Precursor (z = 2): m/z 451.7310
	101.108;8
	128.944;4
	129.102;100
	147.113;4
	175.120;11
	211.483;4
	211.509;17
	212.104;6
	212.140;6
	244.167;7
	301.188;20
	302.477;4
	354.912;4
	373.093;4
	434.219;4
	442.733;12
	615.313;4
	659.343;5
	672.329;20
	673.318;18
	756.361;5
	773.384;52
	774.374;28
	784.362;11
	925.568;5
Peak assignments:
m/z 129.102: y1-H2O
m/z 774.374: y8
m/z 301.188: y3
m/z 673.318: y7
m/z 442.733: prec-H2O^2+
m/z 101.108: a1
m/z 244.167: y2
m/z 212.140: b2-H2O
m/z 756.361: b8
m/z 147.113: y1
Suggested sequence: KTGAEN[+0.9840]GPK (85%)
PTMs: deamidation on N6
Calculated monoisotopic mass: 901.4505 Da
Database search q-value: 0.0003
Precursor neutral mass: 901.447 Da

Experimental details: Species: Bacillus subtilis subsp. subtilis str. 168. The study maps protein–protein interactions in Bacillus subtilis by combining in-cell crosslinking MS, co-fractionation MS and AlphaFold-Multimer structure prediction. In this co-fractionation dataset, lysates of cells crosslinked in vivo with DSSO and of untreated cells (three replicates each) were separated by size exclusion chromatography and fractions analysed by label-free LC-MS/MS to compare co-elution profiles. The sample: strain: 168. Peptides were generated by digestion with trypsin. The mass spectrometer was Q Exactive.